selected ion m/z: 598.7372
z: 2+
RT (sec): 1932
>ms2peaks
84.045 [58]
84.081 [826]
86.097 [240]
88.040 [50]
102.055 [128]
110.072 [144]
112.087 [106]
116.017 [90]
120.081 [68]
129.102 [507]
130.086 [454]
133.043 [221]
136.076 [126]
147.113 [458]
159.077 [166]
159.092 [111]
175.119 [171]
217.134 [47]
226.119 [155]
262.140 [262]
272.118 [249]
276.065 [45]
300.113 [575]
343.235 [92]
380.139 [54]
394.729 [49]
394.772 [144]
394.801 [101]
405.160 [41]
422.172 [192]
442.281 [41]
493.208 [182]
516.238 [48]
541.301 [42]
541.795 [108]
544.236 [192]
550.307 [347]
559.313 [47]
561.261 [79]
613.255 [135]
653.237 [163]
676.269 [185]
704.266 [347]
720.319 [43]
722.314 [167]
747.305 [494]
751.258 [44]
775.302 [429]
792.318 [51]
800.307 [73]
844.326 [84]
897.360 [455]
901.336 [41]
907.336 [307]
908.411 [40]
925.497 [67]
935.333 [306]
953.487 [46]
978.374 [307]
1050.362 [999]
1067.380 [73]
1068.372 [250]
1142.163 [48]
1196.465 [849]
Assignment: C(+39.99)RPFC(+57.02)AC(+57.02)DK [favoured]
Fragment matches: [(84.081, "immonium K-NH3"), (88.040, "immonium D"), (112.087, "immonium R-NH3"), (116.017, "a1"), (120.081, "immonium F"), (129.102, "y1-H2O"), (130.086, "y1-NH3"), (133.043, "immonium C(cam)"), (147.113, "y1"), (262.140, "y2"), (272.118, "a2"), (276.065, "int. C(+57.02)D"), (300.113, "b2"), (380.139, "b3-NH3"), (405.160, "int. PFC(+57.02)"), (422.172, "y3"), (493.208, "y4"), (516.238, "a4"), (544.236, "b4"), (561.261, "int. RPFC(+57.02)"), (653.237, "y5"), (676.269, "a5"), (704.266, "b5"), (747.305, "a6"), (751.258, "int. PFC(+57.02)AC(+57.02)D"), (775.302, "b6"), (800.307, "y6"), (897.360, "y7"), (907.336, "a7"), (935.333, "b7"), (1050.362, "b8"), (1196.465, "precursor")]

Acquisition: The origin of the sample is Schistosoma mansoni. Proteolysis: trypsin.